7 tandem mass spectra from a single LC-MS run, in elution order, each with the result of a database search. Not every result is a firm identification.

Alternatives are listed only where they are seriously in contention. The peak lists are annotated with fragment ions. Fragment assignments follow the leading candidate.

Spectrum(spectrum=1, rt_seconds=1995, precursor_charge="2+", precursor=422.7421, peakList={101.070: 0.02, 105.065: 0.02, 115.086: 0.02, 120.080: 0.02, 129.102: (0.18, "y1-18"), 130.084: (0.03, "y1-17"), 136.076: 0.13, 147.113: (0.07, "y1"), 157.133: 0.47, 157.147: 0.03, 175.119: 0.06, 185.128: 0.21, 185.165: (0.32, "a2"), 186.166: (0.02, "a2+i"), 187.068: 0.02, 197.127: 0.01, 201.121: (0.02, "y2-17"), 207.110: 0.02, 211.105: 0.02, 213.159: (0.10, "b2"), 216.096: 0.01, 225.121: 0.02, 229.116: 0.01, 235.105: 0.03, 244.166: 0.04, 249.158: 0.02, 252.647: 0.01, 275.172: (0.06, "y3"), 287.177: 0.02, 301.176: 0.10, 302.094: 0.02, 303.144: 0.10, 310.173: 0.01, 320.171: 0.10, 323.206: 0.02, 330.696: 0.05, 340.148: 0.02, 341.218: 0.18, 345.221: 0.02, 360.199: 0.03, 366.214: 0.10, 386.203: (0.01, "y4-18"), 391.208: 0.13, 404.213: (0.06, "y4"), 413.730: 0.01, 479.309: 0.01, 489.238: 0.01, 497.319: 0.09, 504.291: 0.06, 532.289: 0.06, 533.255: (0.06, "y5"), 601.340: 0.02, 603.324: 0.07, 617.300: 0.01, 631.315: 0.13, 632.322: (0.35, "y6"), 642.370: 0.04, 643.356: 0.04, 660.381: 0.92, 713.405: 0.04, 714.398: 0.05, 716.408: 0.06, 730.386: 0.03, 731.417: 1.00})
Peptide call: IVVEEGAK
Estimated probability: 85%
Alternatives: other (prob. 15%)
Precursor error: -0.6 ppm
Explained intensity: 21%
Order not shown by the fragments: I1-V2, G6-A7
Likely interfering peptide: LAYRPPK, 2+, precursor 422.75. Ions: b2 185.128, y2 244.166, y3 341.218, y4 497.319, b4 504.291, b5 601.340, y5 660.381, y6 731.417

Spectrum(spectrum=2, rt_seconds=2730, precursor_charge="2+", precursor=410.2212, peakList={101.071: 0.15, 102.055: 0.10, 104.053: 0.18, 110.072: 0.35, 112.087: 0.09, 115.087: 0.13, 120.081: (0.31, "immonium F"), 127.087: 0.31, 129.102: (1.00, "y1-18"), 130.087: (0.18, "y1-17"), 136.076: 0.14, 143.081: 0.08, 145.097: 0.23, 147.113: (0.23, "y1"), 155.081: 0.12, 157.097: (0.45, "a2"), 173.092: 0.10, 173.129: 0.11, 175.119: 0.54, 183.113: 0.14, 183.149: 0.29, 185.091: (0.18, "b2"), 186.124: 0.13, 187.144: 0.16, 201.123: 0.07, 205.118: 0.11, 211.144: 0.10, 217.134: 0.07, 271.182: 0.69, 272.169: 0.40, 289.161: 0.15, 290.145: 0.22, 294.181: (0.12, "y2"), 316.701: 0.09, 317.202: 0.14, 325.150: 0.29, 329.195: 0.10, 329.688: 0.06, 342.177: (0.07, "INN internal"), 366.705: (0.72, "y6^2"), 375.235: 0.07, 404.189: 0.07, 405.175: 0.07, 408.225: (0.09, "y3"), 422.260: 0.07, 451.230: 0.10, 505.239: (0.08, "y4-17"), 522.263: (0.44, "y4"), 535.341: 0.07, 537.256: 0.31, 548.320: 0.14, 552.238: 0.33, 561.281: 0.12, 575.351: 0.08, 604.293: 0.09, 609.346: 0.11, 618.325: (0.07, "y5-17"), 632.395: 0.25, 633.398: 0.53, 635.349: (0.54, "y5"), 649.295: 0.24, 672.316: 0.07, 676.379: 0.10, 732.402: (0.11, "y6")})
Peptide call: SPINNFK
Estimated probability: 95%
Precursor error: -1.0 ppm
Explained intensity: 35%
Order not shown by the fragments: none

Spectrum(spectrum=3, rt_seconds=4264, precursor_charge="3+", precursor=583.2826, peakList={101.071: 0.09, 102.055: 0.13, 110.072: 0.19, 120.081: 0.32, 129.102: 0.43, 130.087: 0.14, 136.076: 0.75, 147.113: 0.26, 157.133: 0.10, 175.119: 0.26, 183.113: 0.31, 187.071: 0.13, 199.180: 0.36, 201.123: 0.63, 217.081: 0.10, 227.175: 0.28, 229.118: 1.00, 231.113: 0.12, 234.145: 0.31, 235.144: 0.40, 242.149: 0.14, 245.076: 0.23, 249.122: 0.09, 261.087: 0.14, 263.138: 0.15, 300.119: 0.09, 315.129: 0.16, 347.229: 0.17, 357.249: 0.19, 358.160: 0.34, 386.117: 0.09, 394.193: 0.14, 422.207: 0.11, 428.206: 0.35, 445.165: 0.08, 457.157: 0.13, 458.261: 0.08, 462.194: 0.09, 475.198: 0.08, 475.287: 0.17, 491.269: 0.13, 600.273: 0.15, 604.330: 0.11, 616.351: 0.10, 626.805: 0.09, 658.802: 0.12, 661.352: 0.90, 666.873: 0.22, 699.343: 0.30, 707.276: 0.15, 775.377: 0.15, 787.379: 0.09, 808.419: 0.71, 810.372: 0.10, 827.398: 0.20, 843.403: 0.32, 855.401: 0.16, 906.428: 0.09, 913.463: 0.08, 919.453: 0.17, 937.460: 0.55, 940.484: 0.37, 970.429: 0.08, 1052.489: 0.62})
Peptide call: no reliable match

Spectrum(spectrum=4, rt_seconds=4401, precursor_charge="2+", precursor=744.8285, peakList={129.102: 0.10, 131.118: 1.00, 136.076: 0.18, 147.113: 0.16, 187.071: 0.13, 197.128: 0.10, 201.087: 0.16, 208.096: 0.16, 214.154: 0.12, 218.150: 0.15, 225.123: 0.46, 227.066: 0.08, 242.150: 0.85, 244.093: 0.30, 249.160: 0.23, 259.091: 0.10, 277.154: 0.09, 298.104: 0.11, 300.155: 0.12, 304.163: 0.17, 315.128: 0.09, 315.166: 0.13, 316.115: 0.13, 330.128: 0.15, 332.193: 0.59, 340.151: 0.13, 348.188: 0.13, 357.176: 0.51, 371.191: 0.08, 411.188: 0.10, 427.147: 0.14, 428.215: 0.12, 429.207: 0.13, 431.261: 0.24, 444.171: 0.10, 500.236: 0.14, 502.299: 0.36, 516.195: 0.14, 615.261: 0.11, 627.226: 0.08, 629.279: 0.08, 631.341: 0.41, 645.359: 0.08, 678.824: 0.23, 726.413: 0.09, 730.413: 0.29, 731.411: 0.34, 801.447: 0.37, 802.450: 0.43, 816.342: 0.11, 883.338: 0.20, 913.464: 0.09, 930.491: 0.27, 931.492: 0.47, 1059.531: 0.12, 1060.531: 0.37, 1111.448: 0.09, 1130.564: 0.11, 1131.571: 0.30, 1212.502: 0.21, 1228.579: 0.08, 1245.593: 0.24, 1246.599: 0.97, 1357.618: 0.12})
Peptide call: no confident match

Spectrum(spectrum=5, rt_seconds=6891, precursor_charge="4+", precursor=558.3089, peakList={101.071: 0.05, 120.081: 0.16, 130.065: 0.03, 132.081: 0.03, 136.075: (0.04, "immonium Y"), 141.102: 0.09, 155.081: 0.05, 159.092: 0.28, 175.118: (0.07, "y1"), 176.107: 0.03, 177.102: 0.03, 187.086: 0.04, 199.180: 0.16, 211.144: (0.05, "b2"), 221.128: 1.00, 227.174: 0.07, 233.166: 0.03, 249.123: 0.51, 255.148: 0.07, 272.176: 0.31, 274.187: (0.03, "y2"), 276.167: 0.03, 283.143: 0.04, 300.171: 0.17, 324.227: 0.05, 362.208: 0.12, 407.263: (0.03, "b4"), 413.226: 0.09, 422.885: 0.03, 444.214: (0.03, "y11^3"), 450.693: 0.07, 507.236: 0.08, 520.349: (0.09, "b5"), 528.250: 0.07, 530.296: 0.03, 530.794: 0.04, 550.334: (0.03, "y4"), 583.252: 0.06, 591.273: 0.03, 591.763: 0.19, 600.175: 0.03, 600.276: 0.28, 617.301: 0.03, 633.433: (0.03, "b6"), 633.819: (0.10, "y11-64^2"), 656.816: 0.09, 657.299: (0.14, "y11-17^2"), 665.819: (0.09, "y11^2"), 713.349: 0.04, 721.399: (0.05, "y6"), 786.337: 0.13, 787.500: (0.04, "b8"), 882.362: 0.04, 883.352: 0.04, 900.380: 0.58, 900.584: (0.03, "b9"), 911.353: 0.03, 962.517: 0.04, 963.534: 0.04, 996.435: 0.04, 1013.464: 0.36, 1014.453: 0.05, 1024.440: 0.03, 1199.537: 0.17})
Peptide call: IPVPILPGLPM(+15.99)NNHGNYIVR
Estimated probability: 90%
Precursor error: -1.2 ppm
Explained intensity: 12%
Order not shown by the fragments: I1-P2, V3-P4, P7-G8, P10-H14, G15-N16, Y17-I18
Likely interfering peptide: TFLIWINEEDHTR, 3+, precursor 558.61. Ions: b2 249.123, y2 276.167, b3 362.208, y3 413.226, y4 528.250, y6 786.337, y7 900.380, y8 1013.464, y9 1199.537

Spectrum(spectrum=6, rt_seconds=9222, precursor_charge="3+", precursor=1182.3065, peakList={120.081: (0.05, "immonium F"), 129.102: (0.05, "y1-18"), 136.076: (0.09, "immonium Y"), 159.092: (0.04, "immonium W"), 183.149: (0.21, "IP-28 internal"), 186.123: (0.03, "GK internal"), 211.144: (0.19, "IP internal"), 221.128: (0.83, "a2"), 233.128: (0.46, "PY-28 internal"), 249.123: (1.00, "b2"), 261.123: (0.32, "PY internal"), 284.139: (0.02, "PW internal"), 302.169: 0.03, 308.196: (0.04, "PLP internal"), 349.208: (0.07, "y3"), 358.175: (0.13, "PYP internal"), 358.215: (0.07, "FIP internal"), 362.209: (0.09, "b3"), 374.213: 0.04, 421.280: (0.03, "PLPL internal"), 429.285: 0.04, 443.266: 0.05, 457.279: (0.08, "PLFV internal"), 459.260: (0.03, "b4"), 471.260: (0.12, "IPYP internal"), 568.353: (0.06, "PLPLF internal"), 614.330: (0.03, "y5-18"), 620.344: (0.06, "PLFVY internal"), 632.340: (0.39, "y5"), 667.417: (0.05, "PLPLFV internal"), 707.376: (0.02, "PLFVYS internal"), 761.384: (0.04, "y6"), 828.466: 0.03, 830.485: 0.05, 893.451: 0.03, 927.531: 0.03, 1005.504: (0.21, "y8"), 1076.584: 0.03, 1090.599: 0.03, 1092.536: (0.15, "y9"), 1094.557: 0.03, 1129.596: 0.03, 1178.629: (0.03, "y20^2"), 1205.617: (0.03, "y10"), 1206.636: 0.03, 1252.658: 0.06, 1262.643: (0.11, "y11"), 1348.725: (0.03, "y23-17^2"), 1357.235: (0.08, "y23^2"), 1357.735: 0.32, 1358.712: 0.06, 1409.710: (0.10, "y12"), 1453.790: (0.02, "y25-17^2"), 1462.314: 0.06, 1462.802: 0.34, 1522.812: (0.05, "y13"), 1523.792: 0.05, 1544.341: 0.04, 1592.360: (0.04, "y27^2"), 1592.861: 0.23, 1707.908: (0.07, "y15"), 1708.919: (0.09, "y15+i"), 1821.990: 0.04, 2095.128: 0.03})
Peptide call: TFIPYPLPLFVYSWIGKLFGLSPFEPWTTK
Estimated probability: 99%
Precursor error: +2.5 ppm
Explained intensity: 77%
Order not shown by the fragments: T1-F2, Y5-L7, P8-F10, V11-I15, G16-K17, P23-F24, P26-W27, T28-K30

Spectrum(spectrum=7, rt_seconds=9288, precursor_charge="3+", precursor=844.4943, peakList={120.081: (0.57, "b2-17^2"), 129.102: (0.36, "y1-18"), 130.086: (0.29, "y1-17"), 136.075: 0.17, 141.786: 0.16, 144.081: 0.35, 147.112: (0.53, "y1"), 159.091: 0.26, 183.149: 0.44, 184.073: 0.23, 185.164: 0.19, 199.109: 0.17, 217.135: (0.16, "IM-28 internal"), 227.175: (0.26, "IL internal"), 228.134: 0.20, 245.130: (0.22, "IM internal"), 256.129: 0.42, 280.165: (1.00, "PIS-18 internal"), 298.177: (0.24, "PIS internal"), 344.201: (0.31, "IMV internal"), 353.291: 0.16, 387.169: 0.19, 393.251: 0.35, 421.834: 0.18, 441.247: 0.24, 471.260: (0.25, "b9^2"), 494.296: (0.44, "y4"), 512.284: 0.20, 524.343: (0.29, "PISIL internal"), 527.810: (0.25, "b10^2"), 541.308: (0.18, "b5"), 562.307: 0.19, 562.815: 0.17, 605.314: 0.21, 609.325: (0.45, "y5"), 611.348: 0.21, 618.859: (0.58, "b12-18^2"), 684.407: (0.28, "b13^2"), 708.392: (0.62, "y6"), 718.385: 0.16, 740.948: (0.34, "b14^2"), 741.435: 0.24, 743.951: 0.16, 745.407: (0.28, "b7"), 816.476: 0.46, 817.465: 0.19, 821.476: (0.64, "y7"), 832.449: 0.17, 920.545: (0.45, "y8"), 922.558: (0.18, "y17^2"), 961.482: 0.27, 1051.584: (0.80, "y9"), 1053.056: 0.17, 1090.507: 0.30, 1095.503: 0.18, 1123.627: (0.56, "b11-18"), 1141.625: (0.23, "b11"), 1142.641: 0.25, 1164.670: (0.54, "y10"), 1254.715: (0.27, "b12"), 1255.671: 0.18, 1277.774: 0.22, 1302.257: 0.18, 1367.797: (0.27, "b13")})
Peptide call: RVIGDFGVPISILIMVLVDSFIK
Estimated probability: 99%
Precursor error: +0.5 ppm
Explained intensity: 60%
Order not shown by the fragments: R1-D5, V8-P9, S20-I22

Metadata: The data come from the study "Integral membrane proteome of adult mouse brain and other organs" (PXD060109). Species: Mus musculus. Membrane preparations extracted with 100 mM Na2CO3 pH 11, pellets solubilized in ComplexioLyte91, short SDS-PAGE, in-gel tryptic digestion; nanoLC C18 reversed-phase, LTQ Orbitrap XL (also Q Exactive HF-X), label-free quantification. Sample details: genotype: wild type; material: heart; extract: integral membrane fraction (carbonate-extracted); time: adult. Proteins were subjected to digestion with trypsin.